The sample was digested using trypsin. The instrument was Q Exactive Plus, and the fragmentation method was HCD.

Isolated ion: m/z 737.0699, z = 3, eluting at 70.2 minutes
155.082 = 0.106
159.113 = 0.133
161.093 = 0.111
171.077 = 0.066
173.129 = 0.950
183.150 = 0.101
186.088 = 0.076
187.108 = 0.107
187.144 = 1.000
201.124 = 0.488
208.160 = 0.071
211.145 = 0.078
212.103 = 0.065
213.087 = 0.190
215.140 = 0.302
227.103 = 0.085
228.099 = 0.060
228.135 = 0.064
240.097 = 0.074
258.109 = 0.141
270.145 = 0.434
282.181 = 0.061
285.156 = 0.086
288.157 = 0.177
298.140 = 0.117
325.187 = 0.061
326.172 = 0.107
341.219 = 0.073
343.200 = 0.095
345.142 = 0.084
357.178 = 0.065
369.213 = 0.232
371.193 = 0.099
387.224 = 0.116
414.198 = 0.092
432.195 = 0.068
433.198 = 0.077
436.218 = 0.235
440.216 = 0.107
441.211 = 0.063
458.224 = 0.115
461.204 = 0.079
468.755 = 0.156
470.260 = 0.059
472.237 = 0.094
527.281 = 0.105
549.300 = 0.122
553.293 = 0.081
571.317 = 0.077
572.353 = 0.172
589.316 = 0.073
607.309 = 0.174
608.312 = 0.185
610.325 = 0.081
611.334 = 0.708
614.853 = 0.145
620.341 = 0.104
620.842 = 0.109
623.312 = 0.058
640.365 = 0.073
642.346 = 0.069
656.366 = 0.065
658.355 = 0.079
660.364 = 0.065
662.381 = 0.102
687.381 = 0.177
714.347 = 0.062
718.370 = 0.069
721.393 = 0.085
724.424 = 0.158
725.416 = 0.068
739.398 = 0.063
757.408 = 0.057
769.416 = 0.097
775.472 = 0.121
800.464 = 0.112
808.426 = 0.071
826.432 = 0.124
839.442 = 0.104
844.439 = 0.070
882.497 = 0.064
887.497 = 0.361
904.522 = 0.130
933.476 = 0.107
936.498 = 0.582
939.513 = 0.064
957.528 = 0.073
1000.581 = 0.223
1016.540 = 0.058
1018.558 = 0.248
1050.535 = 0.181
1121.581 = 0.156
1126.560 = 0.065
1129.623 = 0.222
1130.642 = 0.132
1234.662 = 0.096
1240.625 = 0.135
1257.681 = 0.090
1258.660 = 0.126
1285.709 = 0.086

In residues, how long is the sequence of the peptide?
21 residues in total.

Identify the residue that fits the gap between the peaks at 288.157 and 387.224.
Observed 99.067, residue mass 99.068, matched to valine (V).

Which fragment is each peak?
611.334 -> y5, 724.424 -> y6 +I, 839.442 -> y7 +D, 936.498 -> y8 +P, 468.755 -> y8(2+), 1050.535 -> y9 +N, 1121.581 -> y10 +A, 1234.662 -> y11 +I, 201.124 -> b2 +SL, 288.157 -> b3 +S, 387.224 -> b4 +V, 270.145 -> b3-18, 369.213 -> b4-18, 656.366 -> b7-18, 844.439 -> b9-18, 957.528 -> b10-18, 173.129 -> a2, 298.140 -> internal-PEA, 326.172 -> internal-PDI, 440.216 -> internal-NPDI, 461.204 -> internal-PEAY

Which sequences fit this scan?
SLSVLSSSTIIANPDIPEAYK(+4.03) - 99%